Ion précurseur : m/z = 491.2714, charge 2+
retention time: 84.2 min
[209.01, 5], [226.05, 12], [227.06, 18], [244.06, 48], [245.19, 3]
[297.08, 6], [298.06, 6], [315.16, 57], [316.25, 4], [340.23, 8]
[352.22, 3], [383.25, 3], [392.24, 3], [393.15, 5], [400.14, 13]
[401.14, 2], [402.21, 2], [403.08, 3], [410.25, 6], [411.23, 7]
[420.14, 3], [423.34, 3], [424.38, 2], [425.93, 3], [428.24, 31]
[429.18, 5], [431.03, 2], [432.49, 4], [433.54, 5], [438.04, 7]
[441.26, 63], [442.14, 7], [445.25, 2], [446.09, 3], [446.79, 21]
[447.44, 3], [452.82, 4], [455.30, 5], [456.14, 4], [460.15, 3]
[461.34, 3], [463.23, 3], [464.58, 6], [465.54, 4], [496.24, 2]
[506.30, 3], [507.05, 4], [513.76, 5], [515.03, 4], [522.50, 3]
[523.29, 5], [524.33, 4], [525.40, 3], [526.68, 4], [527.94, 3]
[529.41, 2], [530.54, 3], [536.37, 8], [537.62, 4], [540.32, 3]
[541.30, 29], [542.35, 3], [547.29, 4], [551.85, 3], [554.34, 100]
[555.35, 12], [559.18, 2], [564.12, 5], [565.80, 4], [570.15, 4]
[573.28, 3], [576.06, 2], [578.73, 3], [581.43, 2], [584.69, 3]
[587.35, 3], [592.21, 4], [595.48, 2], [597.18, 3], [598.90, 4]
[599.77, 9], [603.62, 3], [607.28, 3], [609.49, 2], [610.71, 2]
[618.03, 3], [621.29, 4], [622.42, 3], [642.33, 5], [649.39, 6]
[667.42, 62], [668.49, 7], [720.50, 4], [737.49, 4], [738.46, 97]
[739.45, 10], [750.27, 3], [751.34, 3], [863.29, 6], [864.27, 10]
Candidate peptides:
1. DQALLTLHA [99%]
Mods: none
Chemical formula: C43H72N12O14
Matched intensity: 72%
From protein: 1,3-beta-glucan synthase component bgs4 (bgs4, O74475)
Location: 248-256
Protein's organism: Schizosaccharomyces pombe
Observed mass: 980.528 Da
Peak labels: b2-18 at 226.05, b2-17 or y2 at 227.06, b2 at 244.06, b3-18 at 297.08, b3-17 at 298.06, b3 at 315.16, y3 at 340.23, a4 at 400.14, b4-18 at 410.25, b4-17 at 411.23, b4 at 428.24, b4 M+1 at 429.18, y4 at 441.26, y4 M+1 at 442.14, b8^2 at 446.79, b5-18 at 523.29, y5-18 at 536.37, b5 at 541.30, b5 M+1 at 542.35, y5 at 554.34, y5 M+1 at 555.35, b6 at 642.33, y6-18 at 649.39, y6 at 667.42, y6 M+1 at 668.49, y7-18 at 720.50, y7 at 738.46, y7 M+1 at 739.45

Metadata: The sample analysed here came from Schizosaccharomyces pombe OY26. Conditions of this sample: strain: oy26; material: whole cell lysate; extract: in-gel digest with AspN. Protease for the digest: Asp-N. Setup: LTQ Orbitrap Elite, CID. The fragment scans are low resolution (about ±0.5 m/z).